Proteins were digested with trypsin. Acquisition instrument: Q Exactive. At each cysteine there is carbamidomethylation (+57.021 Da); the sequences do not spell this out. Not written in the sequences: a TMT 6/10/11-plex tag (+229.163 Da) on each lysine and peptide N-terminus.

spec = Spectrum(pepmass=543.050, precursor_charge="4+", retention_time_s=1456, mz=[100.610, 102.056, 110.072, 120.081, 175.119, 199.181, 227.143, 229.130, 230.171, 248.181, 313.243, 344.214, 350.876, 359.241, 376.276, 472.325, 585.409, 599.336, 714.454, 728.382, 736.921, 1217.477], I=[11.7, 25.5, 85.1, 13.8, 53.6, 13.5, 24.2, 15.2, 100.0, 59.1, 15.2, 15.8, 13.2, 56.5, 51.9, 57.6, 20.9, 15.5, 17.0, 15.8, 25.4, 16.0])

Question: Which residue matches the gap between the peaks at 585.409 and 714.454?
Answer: Gap of 129.045 observed, consistent with residue mass 129.043 for glutamate (E).

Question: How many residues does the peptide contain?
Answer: The peptide has 14 residues.

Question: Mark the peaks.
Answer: y1 +R 175.119, y3 +LA 359.241, y4 +I 472.325, y5 +L 585.409, y6 +E 714.454, b1 +N 344.214, b6++ 599.336, b8++ +EE 728.382, y2-NH3 229.130, imm(E) 102.056, imm(H) 110.072, whole tag 230.171

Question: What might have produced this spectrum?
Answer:
  NHKETEEEELILAR (prob. 99%)

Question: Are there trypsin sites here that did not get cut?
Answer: 1: after K3.

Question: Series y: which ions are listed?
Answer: y1, y3, y4, y5 and y6.

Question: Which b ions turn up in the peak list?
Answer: b1, b6 and b8.

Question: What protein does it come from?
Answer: Complement C3a, tandem duplicate 3 (c3a.3, F1QX13), residues 729 to 742.